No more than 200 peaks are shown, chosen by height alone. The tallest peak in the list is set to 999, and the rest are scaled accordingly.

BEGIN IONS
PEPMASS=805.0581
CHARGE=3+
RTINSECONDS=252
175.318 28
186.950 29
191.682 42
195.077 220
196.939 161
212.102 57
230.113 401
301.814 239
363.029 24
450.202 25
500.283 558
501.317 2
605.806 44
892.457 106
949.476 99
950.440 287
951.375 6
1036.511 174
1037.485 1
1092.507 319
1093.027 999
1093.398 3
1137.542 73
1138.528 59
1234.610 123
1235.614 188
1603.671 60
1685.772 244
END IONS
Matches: {"TQPNDRPQNQPTSGPSAHPGQAK": "probable, 90%"}
Modifications: none
Elemental formula: C99H157N35O36
Intensity explained: 42%
Bonds covered: 7 of 22
Protein match: RING zinc finger-like domain-containing protein (SMACR_04279, A0A8S9A4B6)
Residues: 74-96
Species: Sordaria macrospora
Precursor neutral mass: 2412.152 Da
Order not fixed by the main ion series: T1-Q2, P3-Q10, P15-H18, P19-K23
Fragment ions:
212.102	b(2)-H2O
230.113	b(2)
500.283	y(5)
892.457	y(9)
949.476	y(10)
1036.511	y(11)
1092.507	y(21)²⁺
1137.542	y(12)
1234.610	y(13)

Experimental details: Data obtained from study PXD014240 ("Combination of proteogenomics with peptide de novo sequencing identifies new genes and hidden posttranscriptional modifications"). The sample material stems from Sordaria macrospora. The peptides come from proteins digested with trypsin.